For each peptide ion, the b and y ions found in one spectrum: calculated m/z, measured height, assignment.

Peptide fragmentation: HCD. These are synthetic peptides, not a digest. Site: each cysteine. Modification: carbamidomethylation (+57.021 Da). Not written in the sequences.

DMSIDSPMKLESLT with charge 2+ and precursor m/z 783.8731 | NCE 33
(120.066, 0.354) = y1
(233.150, 0.377) = y2
(247.075, 0.958) = b2
(320.182, 0.041) = y3
(334.107, 1.000) = b3
(447.191, 0.105) = b4
(503.223, 0.034) = b9++
(562.218, 0.118) = b5
(624.286, 0.031) = b11++
(649.250, 0.094) = b6
(667.802, 0.037) = b12++
(690.403, 0.147) = y6
(746.303, 0.036) = b7
(821.444, 0.042) = y7
(877.343, 0.110) = b8
(918.496, 0.412) = y8
(1005.529, 0.246) = y9
(1118.522, 0.281) = b10
(1120.555, 0.349) = y10
(1233.640, 0.067) = y11
(1247.565, 0.279) = b11
(1320.672, 0.092) = y12
(1334.597, 0.286) = b12

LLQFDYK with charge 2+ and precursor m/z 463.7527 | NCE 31
(147.113, 0.717) = y1
(227.175, 0.486) = b2
(310.176, 0.802) = y2
(425.203, 0.200) = y3
(572.271, 0.486) = y4
(700.330, 1.000) = y5
(813.414, 0.806) = y6

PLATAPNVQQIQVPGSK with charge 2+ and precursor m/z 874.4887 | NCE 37
(147.113, 0.047) = y1
(211.144, 0.498) = b2
(234.145, 0.118) = y2
(282.181, 0.330) = b3
(291.166, 0.114) = y3
(383.229, 0.123) = b4
(388.219, 1.000) = y4
(454.266, 0.078) = b5
(487.287, 0.110) = y5
(615.346, 0.066) = y6
(665.362, 0.040) = b7
(728.430, 0.044) = y7
(764.430, 0.033) = b8
(856.489, 0.029) = y8
(892.489, 0.023) = b9
(984.547, 0.031) = y9
(1020.547, 0.031) = b10
(1294.711, 0.056) = y12
(1365.749, 0.024) = y13

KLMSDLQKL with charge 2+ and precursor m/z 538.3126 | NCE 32
(132.102, 0.105) = y1
(242.186, 0.190) = b2
(260.197, 0.931) = y2
(344.689, 0.015) = b6++
(373.227, 0.194) = b3
(388.255, 0.168) = y3
(460.259, 0.064) = b4
(472.765, 0.025) = b8++
(501.340, 0.144) = y4
(575.286, 0.458) = b5
(616.366, 0.079) = y5
(688.370, 0.512) = b6
(703.398, 0.287) = y6
(816.428, 0.770) = b7
(834.439, 1.000) = y7
(944.523, 0.080) = b8
(947.523, 0.513) = y8

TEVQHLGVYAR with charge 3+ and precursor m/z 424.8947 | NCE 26
(175.119, 0.047) = y1
(205.113, 0.021) = y3++
(231.098, 0.468) = b2
(246.156, 0.052) = y2
(254.648, 0.008) = y4++
(298.145, 0.042) = b5++
(330.166, 0.027) = b3
(339.700, 0.016) = y6++
(354.687, 0.006) = b6++
(383.198, 0.010) = b7++
(408.230, 0.636) = y7++
(409.219, 0.241) = y3
(458.225, 0.010) = b4
(472.259, 0.137) = y8++
(508.288, 0.089) = y4
(521.793, 1.000) = y9++
(565.309, 0.805) = y5
(586.315, 0.459) = y10++
(595.283, 0.079) = b5
(678.393, 0.403) = y6
(765.389, 0.024) = b7
(815.452, 0.402) = y7
(864.457, 0.008) = b8
(943.511, 0.031) = y8

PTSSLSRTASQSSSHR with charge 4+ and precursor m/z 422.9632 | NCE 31
(156.593, 0.047) = y2++
(175.119, 0.426) = y1
(199.108, 0.358) = b2
(200.109, 0.115) = y3++
(243.625, 0.122) = y4++
(286.140, 0.057) = b3
(287.139, 0.202) = y8+++
(287.141, 0.202) = y5++
(312.178, 0.252) = y2
(365.198, 0.074) = b7++
(373.172, 0.051) = b4
(399.210, 0.741) = y3
(415.722, 0.060) = b8++
(451.241, 0.305) = b9++
(486.242, 1.000) = y4
(494.757, 0.403) = b10++
(497.582, 0.155) = y14+++
(558.779, 0.091) = y10++
(558.786, 0.091) = b11++
(573.274, 0.775) = y5
(602.295, 0.423) = y11++
(602.302, 0.423) = b12++
(658.837, 0.404) = y12++
(702.353, 0.789) = y13++
(745.869, 0.345) = y14++

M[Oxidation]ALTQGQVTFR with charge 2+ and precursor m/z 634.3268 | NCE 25
(175.119, 0.073) = y1
(219.080, 0.509) = b2
(322.187, 0.079) = y2
(332.164, 0.555) = b3
(418.225, 0.024) = y7++
(423.235, 0.186) = y3
(433.212, 0.149) = b4
(468.749, 0.034) = y8++
(522.303, 0.116) = y4
(525.291, 0.079) = y9++
(561.270, 0.061) = b5
(618.292, 0.015) = b6
(650.362, 0.062) = y5
(707.383, 0.500) = y6
(746.350, 0.019) = b7
(835.442, 0.414) = y7
(845.419, 0.056) = b8
(936.490, 1.000) = y8
(946.466, 0.022) = b9
(1049.574, 0.360) = y9
(1093.535, 0.009) = b10
(1120.611, 0.064) = y10

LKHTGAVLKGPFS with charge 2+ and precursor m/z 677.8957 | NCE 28
(106.050, 0.012) = y1
(242.186, 0.172) = b2
(350.171, 0.091) = y3
(379.245, 0.118) = b3
(407.193, 0.140) = y4
(480.293, 0.089) = b4
(535.287, 0.126) = y5
(537.314, 0.014) = b5
(551.840, 0.027) = b11++
(557.306, 1.000) = y11++
(608.352, 0.045) = b6
(621.354, 0.104) = y12++
(625.374, 0.226) = b12++
(648.372, 0.103) = y6
(707.420, 0.122) = b7
(747.440, 0.052) = y7
(818.477, 0.039) = y8
(820.504, 0.106) = b8
(875.499, 0.189) = y9
(948.599, 0.100) = b9
(976.546, 0.257) = y10
(1005.620, 0.046) = b10
(1113.605, 0.167) = y11

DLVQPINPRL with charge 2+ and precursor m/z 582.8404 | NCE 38
(132.102, 0.011) = y1
(229.118, 0.561) = b2
(288.203, 0.006) = y2
(328.187, 0.086) = b3
(355.221, 0.043) = y6++
(385.256, 0.198) = y3
(499.299, 0.140) = y4
(612.383, 0.070) = y5
(709.436, 1.000) = y6
(837.494, 0.244) = y7
(936.562, 0.073) = y8

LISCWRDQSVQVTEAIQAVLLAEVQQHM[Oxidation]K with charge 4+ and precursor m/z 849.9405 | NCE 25
(147.113, 0.188) = y1
(227.175, 0.673) = b2
(294.148, 0.091) = y2
(314.207, 0.153) = b3
(431.207, 0.090) = y3
(530.256, 0.094) = b8++
(573.772, 0.132) = b9++
(623.306, 0.092) = b10++
(687.324, 0.429) = y5
(687.335, 0.429) = b11++
(736.869, 0.210) = b12++
(755.906, 0.243) = y13++
(780.086, 0.098) = y21+++
(812.448, 0.349) = y14++
(816.419, 0.152) = b6
(847.967, 0.371) = y15++
(887.433, 0.142) = b15++
(912.488, 0.326) = y16++
(915.435, 0.205) = y7
(963.012, 0.709) = y17++
(986.472, 0.393) = y8
(1012.546, 0.456) = y18++
(1028.518, 0.146) = y26+++
(1043.523, 0.087) = b18++
(1057.529, 1.000) = y27+++
(1076.575, 0.449) = y19++
(1099.556, 0.324) = y9
(1169.625, 0.264) = y21++
(1212.641, 0.212) = y10
(1245.604, 0.270) = b10

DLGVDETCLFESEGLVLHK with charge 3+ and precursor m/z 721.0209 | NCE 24
(147.113, 0.026) = y1
(229.118, 0.360) = b2
(284.172, 0.060) = y2
(286.140, 0.368) = b3
(385.208, 0.102) = b4
(397.256, 0.076) = y3
(441.756, 0.017) = y8++
(496.324, 0.046) = y4
(500.235, 0.018) = b5
(506.277, 0.009) = y9++
(579.811, 0.018) = y10++
(609.408, 0.011) = y5
(629.278, 0.011) = b6
(636.353, 0.016) = y11++
(666.430, 0.066) = y6
(716.369, 0.072) = y12++
(730.325, 0.006) = b7
(766.893, 0.139) = y13++
(795.472, 0.027) = y7
(831.414, 0.080) = y14++
(882.504, 0.101) = y8
(888.927, 0.851) = y15++
(938.461, 0.141) = y16++
(966.972, 1.000) = y17++
(1003.440, 0.011) = b9
(1011.547, 0.094) = y9
(1158.615, 0.104) = y10
(1271.699, 0.032) = y11
(1431.730, 0.016) = y12
(1532.778, 0.012) = y13

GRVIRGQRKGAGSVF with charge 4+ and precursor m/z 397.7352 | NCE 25
(166.086, 0.365) = y1
(214.130, 0.002) = b2
(265.155, 0.005) = y2
(291.695, 0.004) = b5++
(313.198, 0.001) = b3
(320.206, 0.002) = b6++
(351.225, 0.002) = b9+++
(393.911, 0.002) = b11+++
(412.918, 0.015) = b12+++
(441.929, 0.340) = b13+++
(458.937, 0.001) = y13+++
(462.286, 0.003) = b8++
(474.952, 1.000) = b14+++
(662.389, 0.014) = b13++